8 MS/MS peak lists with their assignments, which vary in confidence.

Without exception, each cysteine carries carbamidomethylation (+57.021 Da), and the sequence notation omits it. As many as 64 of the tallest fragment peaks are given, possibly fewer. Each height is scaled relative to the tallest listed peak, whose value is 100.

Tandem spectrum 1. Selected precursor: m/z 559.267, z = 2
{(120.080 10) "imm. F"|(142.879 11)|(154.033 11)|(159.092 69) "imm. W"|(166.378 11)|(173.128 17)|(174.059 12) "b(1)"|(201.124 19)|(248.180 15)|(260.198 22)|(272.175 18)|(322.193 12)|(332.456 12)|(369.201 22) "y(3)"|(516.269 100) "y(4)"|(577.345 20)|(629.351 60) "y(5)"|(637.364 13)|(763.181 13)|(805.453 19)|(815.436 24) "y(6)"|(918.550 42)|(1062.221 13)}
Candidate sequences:
1. (ac)-MEWLFGHR, almost certain
Modified residues: acetylation on the N-terminus | Intensity explained: 53%

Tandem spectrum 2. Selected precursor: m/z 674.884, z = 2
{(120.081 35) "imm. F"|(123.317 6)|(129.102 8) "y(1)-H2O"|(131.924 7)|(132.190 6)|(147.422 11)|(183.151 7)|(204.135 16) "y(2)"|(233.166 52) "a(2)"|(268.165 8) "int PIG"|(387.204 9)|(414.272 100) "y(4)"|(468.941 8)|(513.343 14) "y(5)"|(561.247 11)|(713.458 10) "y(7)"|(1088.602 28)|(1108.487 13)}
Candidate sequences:
1. IFGNGFTVVPIGK, highly likely
Modified residues: none | Intensity explained: 69% | Protein match: Vacuolar-sorting protein SNF8 (LOC113499893, A0A7E5W7S4) | Protein's organism: Trichoplusia ni

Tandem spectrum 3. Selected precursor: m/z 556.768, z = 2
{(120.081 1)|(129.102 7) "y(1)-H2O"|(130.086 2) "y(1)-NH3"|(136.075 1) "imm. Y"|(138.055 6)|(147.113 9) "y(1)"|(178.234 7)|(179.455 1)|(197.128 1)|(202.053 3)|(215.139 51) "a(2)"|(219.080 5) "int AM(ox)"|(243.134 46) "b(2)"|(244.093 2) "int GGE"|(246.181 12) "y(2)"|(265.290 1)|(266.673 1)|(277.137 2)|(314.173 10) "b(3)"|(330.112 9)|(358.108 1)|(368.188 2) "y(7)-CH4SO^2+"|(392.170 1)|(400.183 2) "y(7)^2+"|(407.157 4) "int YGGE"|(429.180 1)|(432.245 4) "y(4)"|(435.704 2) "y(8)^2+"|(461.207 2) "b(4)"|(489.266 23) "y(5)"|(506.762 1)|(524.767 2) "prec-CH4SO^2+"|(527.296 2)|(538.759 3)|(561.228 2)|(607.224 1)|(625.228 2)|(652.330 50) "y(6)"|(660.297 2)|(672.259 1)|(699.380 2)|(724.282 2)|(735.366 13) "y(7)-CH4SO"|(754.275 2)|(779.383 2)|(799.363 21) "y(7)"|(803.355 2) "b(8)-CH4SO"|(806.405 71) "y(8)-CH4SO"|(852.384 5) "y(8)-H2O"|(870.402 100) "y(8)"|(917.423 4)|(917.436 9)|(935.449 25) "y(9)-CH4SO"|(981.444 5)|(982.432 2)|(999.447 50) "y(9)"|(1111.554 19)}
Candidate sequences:
1. IEAM(ox)YGGEVK, almost certain
Modified residues: oxidation on M4 | Intensity explained: 85% | Protein match: ribose-5-phosphate isomerase (LOC113508342, A0A7E5X385) | Protein's organism: Trichoplusia ni

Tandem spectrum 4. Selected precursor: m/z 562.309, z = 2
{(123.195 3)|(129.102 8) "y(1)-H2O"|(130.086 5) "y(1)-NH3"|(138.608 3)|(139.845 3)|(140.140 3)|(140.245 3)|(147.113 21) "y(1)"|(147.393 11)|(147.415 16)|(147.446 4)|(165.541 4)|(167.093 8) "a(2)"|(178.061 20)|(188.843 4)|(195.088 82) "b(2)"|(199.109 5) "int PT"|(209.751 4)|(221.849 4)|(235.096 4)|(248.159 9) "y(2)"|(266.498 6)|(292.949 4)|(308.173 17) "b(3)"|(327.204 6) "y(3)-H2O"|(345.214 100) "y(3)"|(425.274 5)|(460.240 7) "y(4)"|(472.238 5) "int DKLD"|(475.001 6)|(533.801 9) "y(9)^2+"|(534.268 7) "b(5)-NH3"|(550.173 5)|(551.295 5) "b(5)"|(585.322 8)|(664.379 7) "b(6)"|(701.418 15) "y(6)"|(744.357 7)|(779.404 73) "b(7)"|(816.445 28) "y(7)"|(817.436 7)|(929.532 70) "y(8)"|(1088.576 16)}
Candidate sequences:
1. GHLDKLDPTK, almost certain
Modified residues: none | Intensity explained: 77% | Protein match: ATP synthase subunit alpha (LOC113507229, A0A7E5WZM0) | Protein's organism: Trichoplusia ni

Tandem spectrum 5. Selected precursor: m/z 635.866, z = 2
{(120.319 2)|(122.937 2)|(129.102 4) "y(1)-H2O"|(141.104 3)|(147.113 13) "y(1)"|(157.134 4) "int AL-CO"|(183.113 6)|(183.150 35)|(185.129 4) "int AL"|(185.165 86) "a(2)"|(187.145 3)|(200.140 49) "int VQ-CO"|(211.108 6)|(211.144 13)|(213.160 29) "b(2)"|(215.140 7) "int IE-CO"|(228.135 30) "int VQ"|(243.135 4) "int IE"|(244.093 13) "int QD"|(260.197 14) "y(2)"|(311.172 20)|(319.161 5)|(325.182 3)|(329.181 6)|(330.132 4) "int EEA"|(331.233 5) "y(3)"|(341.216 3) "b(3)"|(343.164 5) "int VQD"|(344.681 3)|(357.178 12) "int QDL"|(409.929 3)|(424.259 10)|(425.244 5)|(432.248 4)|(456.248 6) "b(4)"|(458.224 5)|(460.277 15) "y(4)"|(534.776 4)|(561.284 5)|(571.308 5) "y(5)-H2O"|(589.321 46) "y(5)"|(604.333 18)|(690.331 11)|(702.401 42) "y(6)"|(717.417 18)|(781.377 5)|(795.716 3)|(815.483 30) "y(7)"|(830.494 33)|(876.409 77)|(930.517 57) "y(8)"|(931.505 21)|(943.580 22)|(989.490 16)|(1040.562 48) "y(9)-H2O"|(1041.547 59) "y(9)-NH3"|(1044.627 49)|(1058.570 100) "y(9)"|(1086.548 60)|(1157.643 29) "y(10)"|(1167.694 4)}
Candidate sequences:
1. IVQDLIEEALK, almost certain
Modified residues: none | Intensity explained: 60% | Protein match: Nesprin-1-like isoform X1 (LOC113497210, A0A7E5VVT2) | Protein's organism: Trichoplusia ni

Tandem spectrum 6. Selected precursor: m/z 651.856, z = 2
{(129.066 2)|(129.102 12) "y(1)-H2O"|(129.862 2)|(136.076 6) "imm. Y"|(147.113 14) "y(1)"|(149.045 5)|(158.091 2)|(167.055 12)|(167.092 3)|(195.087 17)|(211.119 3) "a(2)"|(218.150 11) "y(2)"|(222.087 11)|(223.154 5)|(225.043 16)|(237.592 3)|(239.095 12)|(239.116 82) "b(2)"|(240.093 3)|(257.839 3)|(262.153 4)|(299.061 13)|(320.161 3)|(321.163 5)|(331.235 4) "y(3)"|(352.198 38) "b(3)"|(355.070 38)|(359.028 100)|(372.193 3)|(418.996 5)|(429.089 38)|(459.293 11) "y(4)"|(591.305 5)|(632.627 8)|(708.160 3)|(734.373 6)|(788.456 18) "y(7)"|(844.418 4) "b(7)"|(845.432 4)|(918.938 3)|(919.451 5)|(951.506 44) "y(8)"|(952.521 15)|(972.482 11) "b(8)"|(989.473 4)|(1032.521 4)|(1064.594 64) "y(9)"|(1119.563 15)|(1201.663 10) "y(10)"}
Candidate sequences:
1. THIYTLDQLAK, almost certain
Modified residues: none | Intensity explained: 47%

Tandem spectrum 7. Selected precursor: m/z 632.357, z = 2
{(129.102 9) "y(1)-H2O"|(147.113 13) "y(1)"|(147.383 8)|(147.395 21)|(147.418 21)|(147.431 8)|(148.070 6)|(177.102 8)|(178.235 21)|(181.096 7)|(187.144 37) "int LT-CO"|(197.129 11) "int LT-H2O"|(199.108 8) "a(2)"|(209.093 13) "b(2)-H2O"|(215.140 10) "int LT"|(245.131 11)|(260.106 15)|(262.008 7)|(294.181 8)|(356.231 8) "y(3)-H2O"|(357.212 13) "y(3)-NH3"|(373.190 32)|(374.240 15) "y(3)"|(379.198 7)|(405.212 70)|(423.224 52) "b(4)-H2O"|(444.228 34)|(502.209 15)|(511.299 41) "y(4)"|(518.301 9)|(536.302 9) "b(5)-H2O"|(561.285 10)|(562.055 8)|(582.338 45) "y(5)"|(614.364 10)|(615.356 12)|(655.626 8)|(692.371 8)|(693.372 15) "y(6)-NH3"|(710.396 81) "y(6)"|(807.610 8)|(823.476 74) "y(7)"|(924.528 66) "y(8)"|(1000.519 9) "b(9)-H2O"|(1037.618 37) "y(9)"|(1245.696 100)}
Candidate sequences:
1. EPLTLQAHQVK, almost certain
Modified residues: none | Intensity explained: 55% | Protein match: Importin-11 isoform X1 (LOC113503327, A0A7E5WLI0) | Protein's organism: Trichoplusia ni

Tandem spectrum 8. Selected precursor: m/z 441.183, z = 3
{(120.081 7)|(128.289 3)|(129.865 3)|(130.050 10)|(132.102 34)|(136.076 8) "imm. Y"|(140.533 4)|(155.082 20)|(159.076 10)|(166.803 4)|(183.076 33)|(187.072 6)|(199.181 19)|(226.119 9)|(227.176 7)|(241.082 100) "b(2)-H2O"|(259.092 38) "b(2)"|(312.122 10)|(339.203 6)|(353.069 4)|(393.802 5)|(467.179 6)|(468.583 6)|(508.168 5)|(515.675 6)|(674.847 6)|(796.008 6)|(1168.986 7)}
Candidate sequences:
1. EETYDCVYSR, about even

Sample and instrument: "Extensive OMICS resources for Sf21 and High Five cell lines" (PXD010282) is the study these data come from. Organisms in this study: Spodoptera frugiperda and Trichoplusia ni. Enzyme used for proteolysis: trypsin. Peaks come from MaxQuant's processed lists, in which most multiply charged fragments are given as 1+.